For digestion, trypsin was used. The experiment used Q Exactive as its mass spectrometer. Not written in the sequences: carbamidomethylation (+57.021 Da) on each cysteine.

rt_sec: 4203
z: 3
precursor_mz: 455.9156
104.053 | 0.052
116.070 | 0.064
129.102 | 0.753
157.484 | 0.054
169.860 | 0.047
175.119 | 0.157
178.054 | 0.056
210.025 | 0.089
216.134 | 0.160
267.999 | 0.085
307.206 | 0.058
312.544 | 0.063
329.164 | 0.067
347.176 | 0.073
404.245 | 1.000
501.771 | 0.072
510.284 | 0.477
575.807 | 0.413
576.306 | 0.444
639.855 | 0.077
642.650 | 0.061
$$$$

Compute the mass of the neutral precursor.
1364.725 Da, calculated as (m/z − 1.00728) × 3.

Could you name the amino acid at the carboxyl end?
Arginine, symbol R.

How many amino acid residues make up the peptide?
The peptide has 11 residues.

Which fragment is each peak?
175.119  y1
404.245  y6++
510.284  y8++
575.807  y9++
639.855  y10++
216.134  b2
347.176  b3
501.771  y8-NH3++
329.164  b3-H2O
104.053  M immonium
576.306  y9++ isotope

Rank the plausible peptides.
SKMPDLRYTVR
P(correct): 99%

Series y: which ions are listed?
y1, y6, y8, y9 and y10.

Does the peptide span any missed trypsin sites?
2 altogether: after K2 and R7.